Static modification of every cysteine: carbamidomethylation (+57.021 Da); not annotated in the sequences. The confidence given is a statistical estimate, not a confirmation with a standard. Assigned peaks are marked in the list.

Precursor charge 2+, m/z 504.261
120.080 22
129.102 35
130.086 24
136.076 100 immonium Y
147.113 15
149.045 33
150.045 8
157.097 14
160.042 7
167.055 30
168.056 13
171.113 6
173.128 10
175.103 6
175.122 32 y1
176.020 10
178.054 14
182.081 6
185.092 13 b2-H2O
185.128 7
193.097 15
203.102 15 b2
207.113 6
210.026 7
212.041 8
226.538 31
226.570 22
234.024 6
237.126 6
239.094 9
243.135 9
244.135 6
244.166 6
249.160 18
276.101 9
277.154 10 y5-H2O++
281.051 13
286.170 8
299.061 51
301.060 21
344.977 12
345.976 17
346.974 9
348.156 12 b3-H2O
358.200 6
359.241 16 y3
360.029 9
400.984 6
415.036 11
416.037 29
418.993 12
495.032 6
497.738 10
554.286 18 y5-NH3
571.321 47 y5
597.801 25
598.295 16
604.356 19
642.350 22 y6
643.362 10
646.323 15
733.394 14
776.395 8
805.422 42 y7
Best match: TTYAPDALR (confidence 99%)
Molecular formula: C44H70N12O15
Calculated mass: 1006.5084 Da
Share of listed intensity explained: 31%
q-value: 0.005
Protein: ABC transporter permease (CBS1_04830, A0ABX5QRX3)
Protein positions: 132-140
Species: Fervidobacterium changbaicum
Precursor neutral mass: 1006.507 Da

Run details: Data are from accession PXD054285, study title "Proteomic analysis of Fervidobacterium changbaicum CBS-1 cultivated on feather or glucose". Sample origin: Fervidobacterium changbaicum. Sample conditions: strain: CBS-1; genome: CP026721. Proteolytic enzyme: trypsin. For these measurements the instrument was Orbitrap Exploris 480.